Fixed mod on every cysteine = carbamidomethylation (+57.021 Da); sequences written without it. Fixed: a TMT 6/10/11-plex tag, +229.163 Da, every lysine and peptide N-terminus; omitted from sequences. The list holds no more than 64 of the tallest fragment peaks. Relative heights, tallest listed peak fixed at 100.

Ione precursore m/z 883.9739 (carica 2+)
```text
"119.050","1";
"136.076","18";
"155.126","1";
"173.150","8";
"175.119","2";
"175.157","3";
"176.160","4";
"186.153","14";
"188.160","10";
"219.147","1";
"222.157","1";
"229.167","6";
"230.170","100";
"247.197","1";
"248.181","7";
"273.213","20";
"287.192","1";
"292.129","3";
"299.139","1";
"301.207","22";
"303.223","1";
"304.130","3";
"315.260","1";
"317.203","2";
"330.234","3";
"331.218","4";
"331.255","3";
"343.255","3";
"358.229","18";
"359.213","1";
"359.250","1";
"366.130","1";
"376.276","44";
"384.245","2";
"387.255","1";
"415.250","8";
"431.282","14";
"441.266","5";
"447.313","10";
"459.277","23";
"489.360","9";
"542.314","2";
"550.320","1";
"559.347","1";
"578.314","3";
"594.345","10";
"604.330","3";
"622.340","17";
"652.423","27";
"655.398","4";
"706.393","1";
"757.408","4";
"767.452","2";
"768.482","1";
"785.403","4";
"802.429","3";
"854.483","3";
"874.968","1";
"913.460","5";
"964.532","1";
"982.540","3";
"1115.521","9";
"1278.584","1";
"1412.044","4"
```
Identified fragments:
y1+ 376.28
y2+ 489.36
y3+ 652.42
y4+ 767.45
y5+ 854.48
y6+ 982.54
b1+ 301.21
b2+ 358.23
b3+ 459.28
b4+ 622.34
b5+ 785.40
b6+ 913.46
b8+ 1115.52
b9+ 1278.58
y1-NH3+ 359.25
y6-H2O+ 964.53
b3-H2O+ 441.27
b4-H2O+ 604.33
a1+ 273.21
a2+ 330.23
a3+ 431.28
a4+ 594.35
a5+ 757.41
precursor-H2O++ 874.97
int(YQ) 292.13
int(SDY) 366.13
immonium Y 136.08
tag ion 230.17
Top candidate: AGTYYQSDYIK (99%)
Modifications: only the fixed ones
Mass error: +2.3 ppm
Explained intensity: 75%
From protein: Amino acid transporter transmembrane domain-containing protein (EMIHUDRAFT_460946, R1G0S3)
Taxon: Emiliania huxleyi
Neutral mass: 1765.933 Da
Residues whose order the peaks leave open: none

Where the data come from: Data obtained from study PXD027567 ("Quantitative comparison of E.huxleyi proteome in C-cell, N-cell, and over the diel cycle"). The material is from Emiliania huxleyi. Enzyme: trypsin. The instrument was Q Exactive HF, and the fragmentation method was HCD.